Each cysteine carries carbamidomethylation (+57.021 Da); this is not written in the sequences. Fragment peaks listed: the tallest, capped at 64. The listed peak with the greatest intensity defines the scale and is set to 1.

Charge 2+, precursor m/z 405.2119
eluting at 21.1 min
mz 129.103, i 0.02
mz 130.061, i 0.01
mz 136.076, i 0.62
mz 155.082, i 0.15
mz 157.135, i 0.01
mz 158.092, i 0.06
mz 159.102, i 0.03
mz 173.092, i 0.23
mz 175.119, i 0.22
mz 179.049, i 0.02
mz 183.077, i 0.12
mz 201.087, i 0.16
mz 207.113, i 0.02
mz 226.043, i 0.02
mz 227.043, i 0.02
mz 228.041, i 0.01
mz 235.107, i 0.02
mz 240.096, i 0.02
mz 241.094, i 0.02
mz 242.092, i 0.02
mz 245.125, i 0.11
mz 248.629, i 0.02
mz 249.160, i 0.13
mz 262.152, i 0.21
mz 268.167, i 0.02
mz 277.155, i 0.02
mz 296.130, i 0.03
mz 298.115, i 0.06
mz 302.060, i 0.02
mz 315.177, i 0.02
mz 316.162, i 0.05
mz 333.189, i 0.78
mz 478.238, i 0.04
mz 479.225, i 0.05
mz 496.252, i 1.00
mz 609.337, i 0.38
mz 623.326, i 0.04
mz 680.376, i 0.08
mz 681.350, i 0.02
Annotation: 136.076 -> Imm-Y | 158.092 -> y1-17 | 173.092 -> a2 | 175.119 -> y1 | 183.077 -> b2-18 | 201.087 -> b2 | 207.113 -> int(YA-28) | 235.107 -> int(YA) | 245.125 -> y2-17 | 248.629 -> y4(2+) | 249.160 -> int(LY-28) | 262.152 -> y2 | 277.155 -> int(LY) | 315.177 -> y3-18 | 316.162 -> y3-17 | 333.189 -> y3 | 478.238 -> y4-18 | 479.225 -> y4-17 | 496.252 -> y4 | 609.337 -> y5 | 680.376 -> y6
Peptide: EALYASR
Assignment confidence: 99%
Mods: none | Calculated monoisotopic mass: 808.4079 Da | Precursor error: +1.6 ppm | Explained intensity: 89% | Taxon: Brucella abortus | Precursor neutral mass: 808.409 Da

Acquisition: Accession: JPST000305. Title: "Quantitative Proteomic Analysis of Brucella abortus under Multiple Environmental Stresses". Sample species: Brucella abortus. Sample details: strain: 104-M; material: cells. Digestion protease: trypsin. The spectra were recorded on Q Exactive.